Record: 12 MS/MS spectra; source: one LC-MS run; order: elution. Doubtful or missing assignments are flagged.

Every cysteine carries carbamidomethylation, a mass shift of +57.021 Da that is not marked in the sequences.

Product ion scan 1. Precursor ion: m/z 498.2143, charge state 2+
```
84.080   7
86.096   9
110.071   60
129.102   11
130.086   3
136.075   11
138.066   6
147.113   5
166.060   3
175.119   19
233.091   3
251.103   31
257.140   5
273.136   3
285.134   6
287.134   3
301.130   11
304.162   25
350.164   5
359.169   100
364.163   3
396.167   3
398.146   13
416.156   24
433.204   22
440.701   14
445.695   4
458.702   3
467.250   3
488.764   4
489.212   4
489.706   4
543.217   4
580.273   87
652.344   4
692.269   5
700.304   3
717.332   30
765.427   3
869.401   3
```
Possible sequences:
  DYHFEER [0.99]
Monoisotopic mass: 994.4145 Da
Intensity explained: 86%
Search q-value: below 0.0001
Fragment ions:
* 110.071 = imm(H)
* 136.075 = imm(Y)
* 175.119 = y1
* 251.103 = a2
* 257.140 = internal-HF-CO
* 273.136 = internal-YH-CO
* 285.134 = internal-HF
* 287.134 = y2-NH3
* 301.130 = internal-YH
* 304.162 = y2
* 350.164 = y5-H2O(2+)
* 359.169 = y5(2+)
* 398.146 = b3-H2O
* 416.156 = b3
* 433.204 = y3
* 440.701 = y6(2+)
* 489.212 = precursor-H2O(2+)
* 489.706 = precursor-NH3(2+)
* 543.217 = internal-HFEE
* 580.273 = y4
* 692.269 = b5
* 700.304 = y5-NH3
* 717.332 = y5

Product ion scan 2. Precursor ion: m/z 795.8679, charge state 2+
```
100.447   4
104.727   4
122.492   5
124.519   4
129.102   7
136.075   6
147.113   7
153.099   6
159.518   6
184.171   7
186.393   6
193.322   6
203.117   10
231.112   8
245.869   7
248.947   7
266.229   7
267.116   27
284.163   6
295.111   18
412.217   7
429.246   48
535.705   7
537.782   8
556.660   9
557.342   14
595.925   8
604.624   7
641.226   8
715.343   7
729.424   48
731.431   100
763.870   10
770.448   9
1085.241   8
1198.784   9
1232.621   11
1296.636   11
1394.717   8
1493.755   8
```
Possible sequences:
  M[Oxidation]FTDYM[Oxidation]NVKPNAK [0.90]
Monoisotopic mass: 1589.7218 Da
Intensity explained: 37%
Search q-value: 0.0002
Fragment ions:
* 129.102 = y1-H2O
* 136.075 = imm(Y)
* 147.113 = y1
* 231.112 = b2-CH4SO
* 267.116 = a2
* 295.111 = b2
* 412.217 = y4-NH3
* 429.246 = y4
* 557.342 = y5
* 763.870 = precursor-CH4SO(2+)
* 770.448 = y7
* 1232.621 = y11-CH4SO
* 1296.636 = y11

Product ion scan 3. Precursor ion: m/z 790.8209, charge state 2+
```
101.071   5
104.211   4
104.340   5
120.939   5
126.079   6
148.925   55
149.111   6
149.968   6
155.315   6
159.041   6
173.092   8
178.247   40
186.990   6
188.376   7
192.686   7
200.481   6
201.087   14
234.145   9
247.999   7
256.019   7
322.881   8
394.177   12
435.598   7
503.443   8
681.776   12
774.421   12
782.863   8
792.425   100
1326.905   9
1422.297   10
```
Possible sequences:
  AEQSENM[Oxidation]FAYCSK [0.90]
Monoisotopic mass: 1579.6283 Da
Intensity explained: 15%
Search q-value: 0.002
Fragment ions:
* 101.071 = imm(Q)
* 173.092 = a2
* 201.087 = b2
* 234.145 = y2
* 394.177 = y3
* 681.776 = y11-H2O(2+)

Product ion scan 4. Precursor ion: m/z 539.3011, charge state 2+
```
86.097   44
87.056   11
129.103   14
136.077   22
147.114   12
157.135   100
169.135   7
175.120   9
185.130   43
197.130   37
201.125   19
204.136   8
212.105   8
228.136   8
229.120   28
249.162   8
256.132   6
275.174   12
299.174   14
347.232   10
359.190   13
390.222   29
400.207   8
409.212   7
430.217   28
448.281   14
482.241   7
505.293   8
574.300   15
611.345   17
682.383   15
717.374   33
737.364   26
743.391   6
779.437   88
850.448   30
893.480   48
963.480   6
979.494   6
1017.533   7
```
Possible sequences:
  AINPAYTSLK [0.99]
Monoisotopic mass: 1076.5866 Da
Intensity explained: 62%
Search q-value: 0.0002
Fragment ions:
* 86.097 = imm(L/I)
* 87.056 = imm(N)
* 129.103 = y1-H2O
* 136.077 = imm(Y)
* 147.114 = y1
* 157.135 = a2
* 185.130 = b2
* 201.125 = internal-SL
* 212.105 = internal-NP
* 228.136 = internal-IN
* 299.174 = b3
* 347.232 = y3
* 390.222 = y7(2+)
* 448.281 = y4
* 611.345 = y5
* 682.383 = y6
* 779.437 = y7
* 893.480 = y8
Looks chimeric with: VELYADNVR (2+), giving y1 175.120, b2 229.120, y5 574.300, y6 737.364, y7 850.448, y8 979.494

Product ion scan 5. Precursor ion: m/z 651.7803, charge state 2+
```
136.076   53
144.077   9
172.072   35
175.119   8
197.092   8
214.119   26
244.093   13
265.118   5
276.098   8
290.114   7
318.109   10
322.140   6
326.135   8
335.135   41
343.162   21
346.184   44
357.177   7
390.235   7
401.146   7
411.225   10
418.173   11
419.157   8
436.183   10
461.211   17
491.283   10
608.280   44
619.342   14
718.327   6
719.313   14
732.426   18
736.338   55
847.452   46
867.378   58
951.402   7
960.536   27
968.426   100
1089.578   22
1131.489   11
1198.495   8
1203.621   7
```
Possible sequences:
  NGYTMQFDGNR [0.99]
Monoisotopic mass: 1301.5459 Da
Intensity explained: 67%
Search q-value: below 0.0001
Fragment ions:
* 136.076 = imm(Y)
* 144.077 = a2
* 172.072 = b2
* 175.119 = y1
* 265.118 = internal-YT
* 318.109 = b3-NH3
* 322.140 = internal-GYT
* 335.135 = b3
* 346.184 = y3
* 418.173 = b4-H2O
* 419.157 = b4-NH3
* 436.183 = b4
* 461.211 = y4
* 608.280 = y5
* 718.327 = y6-H2O
* 719.313 = y6-NH3
* 736.338 = y6
* 867.378 = y7
* 951.402 = y8-NH3
* 968.426 = y8
* 1131.489 = y9
Looks chimeric with: VNELDIQTTAAK (2+), giving b2 214.119, b3 343.162, y4 390.235, y5 491.283, y6 619.342, y7 732.426, y8 847.452, y9 960.536, y10 1089.578, y11 1203.621

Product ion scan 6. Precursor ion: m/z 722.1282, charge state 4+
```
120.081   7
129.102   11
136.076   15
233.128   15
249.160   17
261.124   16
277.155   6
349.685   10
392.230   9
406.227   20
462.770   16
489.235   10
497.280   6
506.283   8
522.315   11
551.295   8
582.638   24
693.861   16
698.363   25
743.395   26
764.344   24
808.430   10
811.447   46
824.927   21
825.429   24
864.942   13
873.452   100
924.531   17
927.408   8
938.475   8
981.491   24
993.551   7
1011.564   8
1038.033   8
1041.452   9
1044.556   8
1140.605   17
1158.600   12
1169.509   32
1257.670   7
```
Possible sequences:
  KGHDIFILSEPYVEVNHVQQYNKK [0.99]
Monoisotopic mass: 2884.4872 Da
Intensity explained: 82%
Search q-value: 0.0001
Protein match: Uncharacterized protein (CUB97_09355, A0A2M8MBF3)
Protein positions: 99-122
Fragment ions:
* 120.081 = imm(F)
* 129.102 = y1-H2O
* 136.076 = imm(Y)
* 233.128 = internal-PY-CO
* 261.124 = internal-PY
* 349.685 = b6(2+)
* 406.227 = b7(2+)
* 462.770 = b8(2+)
* 489.235 = internal-EPYV
* 497.280 = b9-H2O(2+)
* 506.283 = b9(2+)
* 551.295 = b5
* 582.638 = y14(3+)
* 693.861 = y11(2+)
* 698.363 = b6
* 743.395 = y12(2+)
* 808.430 = y6
* 811.447 = b7
* 824.927 = y13(2+)
* 825.429 = y13(2+) iso1
* 864.942 = y14-NH3(2+)
* 873.452 = y14(2+)
* 924.531 = b8
* 981.491 = y16(2+)
* 993.551 = b9-H2O
* 1011.564 = b9
* 1038.033 = y17(2+)
* 1044.556 = y8
* 1140.605 = b10
* 1158.600 = y9
* 1257.670 = y10

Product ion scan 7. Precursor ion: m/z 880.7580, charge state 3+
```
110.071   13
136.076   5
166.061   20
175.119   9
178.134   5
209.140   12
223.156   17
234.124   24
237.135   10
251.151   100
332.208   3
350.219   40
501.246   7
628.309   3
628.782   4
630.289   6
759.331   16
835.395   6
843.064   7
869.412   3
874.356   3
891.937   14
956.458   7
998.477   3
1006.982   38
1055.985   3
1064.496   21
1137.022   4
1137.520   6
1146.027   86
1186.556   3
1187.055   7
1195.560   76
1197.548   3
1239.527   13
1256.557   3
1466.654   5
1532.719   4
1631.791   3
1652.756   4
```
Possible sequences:
  LHVYDTELSVNIPREDEEYYR [0.99]
Monoisotopic mass: 2639.2504 Da
Intensity explained: 90%
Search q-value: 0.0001
Fragment ions:
* 110.071 = imm(H)
* 136.076 = imm(Y)
* 175.119 = y1
* 209.140 = internal-HV-CO
* 223.156 = a2
* 237.135 = internal-HV
* 251.151 = b2
* 332.208 = b3-H2O
* 350.219 = b3
* 501.246 = y3
* 628.309 = b5
* 628.782 = y9(2+)
* 630.289 = y4
* 759.331 = y5
* 835.395 = y13(2+)
* 843.064 = y20(3+)
* 874.356 = y6
* 891.937 = y14(2+)
* 956.458 = y15(2+)
* 998.477 = y16-NH3(2+)
* 1006.982 = y16(2+)
* 1055.985 = y17-NH3(2+)
* 1064.496 = y17(2+)
* 1137.022 = y18-H2O(2+)
* 1137.520 = y18-NH3(2+)
* 1146.027 = y18(2+)
* 1186.556 = y19-H2O(2+)
* 1187.055 = y19-NH3(2+)
* 1195.560 = y19(2+)
* 1239.527 = y9-NH3
* 1256.557 = y9
* 1466.654 = y11-NH3
* 1652.756 = y13-NH3

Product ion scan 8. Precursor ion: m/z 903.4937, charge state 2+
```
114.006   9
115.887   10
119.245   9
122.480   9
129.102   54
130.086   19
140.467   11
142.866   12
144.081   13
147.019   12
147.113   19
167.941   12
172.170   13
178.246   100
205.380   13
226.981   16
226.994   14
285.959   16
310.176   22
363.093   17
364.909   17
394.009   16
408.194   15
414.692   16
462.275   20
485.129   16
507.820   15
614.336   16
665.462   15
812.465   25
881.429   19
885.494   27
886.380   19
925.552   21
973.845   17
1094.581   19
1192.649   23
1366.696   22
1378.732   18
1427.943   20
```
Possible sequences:
  KLGEWVVINTNELYK [0.90]
Monoisotopic mass: 1804.9723 Da
Intensity explained: 33%
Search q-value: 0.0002
Fragment ions:
* 129.102 = y1-H2O
* 130.086 = y1-NH3
* 147.113 = y1
* 310.176 = y2
* 614.336 = b5
* 812.465 = b7
* 881.429 = y7
* 925.552 = b8
* 1192.649 = y10
* 1366.696 = b12-NH3
* 1378.732 = y11

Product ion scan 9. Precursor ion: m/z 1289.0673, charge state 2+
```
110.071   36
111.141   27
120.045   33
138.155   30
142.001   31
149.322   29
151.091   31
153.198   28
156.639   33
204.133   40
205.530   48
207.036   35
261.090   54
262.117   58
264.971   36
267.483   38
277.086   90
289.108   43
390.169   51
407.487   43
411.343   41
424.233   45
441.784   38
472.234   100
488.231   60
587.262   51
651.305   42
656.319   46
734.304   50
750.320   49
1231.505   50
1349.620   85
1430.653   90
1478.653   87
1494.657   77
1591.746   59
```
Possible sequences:
  M[Oxidation]ELDGYNFIEGENLSVYDHMGK [0.90]
Monoisotopic mass: 2576.1199 Da
Intensity explained: 38%
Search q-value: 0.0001
Protein match: Elongation factor Ts (tsf, A0A0S3UL75)
Protein positions: 136-157
Fragment ions:
* 110.071 = imm(H)
* 120.045 = a1
* 204.133 = y2
* 277.086 = b2
* 390.169 = b3
* 472.234 = y4
* 587.262 = y5
* 750.320 = y6
* 1349.620 = y12
* 1478.653 = y13
* 1591.746 = y14

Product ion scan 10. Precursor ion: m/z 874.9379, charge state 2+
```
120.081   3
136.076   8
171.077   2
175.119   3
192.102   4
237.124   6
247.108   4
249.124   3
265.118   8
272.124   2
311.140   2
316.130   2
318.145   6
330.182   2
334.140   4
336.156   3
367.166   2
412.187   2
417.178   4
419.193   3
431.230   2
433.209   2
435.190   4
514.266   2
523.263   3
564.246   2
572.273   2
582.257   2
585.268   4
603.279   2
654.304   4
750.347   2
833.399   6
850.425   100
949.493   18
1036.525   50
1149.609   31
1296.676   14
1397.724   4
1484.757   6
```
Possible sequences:
  YTSTFLSVPVMANYR [0.99]
Monoisotopic mass: 1747.8603 Da
Intensity explained: 87%
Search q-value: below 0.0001
Fragment ions:
* 120.081 = imm(F)
* 136.076 = imm(Y)
* 175.119 = y1
* 237.124 = a2
* 247.108 = b2-H2O
* 249.124 = internal-TF
* 265.118 = b2
* 318.145 = internal-STF-H2O
* 334.140 = b3-H2O
* 336.156 = internal-STF
* 435.190 = b4-H2O
* 523.263 = y4
* 582.257 = b5-H2O
* 654.304 = y5
* 833.399 = y7-NH3
* 850.425 = y7
* 949.493 = y8
* 1036.525 = y9
* 1149.609 = y10
* 1296.676 = y11
* 1397.724 = y12
* 1484.757 = y13

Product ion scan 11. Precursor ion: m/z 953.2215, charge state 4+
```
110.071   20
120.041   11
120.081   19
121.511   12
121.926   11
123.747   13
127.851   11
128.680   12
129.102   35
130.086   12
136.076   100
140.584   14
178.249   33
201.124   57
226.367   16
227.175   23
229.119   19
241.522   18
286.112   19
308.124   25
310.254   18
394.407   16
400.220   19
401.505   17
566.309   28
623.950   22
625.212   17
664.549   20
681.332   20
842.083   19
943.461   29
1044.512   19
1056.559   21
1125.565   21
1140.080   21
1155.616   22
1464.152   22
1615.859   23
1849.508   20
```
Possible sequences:
  DIPVYHSDVKPYEVYDKDGSYLAVLYVDFFPR [0.60]
  another sequence or form [0.40]
Fragment ions:
* 110.071 = imm(H)
* 120.081 = imm(F)
* 136.076 = imm(Y)
* 201.124 = a2
* 229.119 = b2
* 308.124 = internal-GSY
* 566.309 = y4
* 681.332 = y5
* 943.461 = y7
* 1056.559 = y8
* 1125.565 = y19-NH3(2+)
* 1155.616 = y9

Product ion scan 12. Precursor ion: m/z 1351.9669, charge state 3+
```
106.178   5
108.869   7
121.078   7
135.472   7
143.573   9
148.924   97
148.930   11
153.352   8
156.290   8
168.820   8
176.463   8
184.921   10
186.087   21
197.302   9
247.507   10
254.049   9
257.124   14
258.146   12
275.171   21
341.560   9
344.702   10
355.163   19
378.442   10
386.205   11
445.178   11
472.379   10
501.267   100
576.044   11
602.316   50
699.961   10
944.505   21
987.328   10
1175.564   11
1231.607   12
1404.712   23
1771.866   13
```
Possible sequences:
  NAAGQPTGEGQVFMNYDNTNELGQIVDM[Oxidation]VTQLTPEQK [0.60]
  another sequence or form [0.40]
Fragment ions:
* 186.087 = b2
* 257.124 = b3
* 258.146 = y2-NH3
* 275.171 = y2
* 355.163 = internal-PEQ
* 386.205 = y3-H2O
* 501.267 = y4
* 602.316 = y5
* 944.505 = y8
* 1404.712 = y12

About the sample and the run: The specimen is from Prevotella intermedia ATCC 25611 = DSM 20706. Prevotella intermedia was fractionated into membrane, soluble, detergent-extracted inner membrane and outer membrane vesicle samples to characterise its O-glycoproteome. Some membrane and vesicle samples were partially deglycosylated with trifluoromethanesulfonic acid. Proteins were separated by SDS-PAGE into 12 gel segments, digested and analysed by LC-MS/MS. Conditions of this sample: strain: ATCC 25611. Proteolysis: trypsin. MS instrument: Orbitrap Fusion Lumos.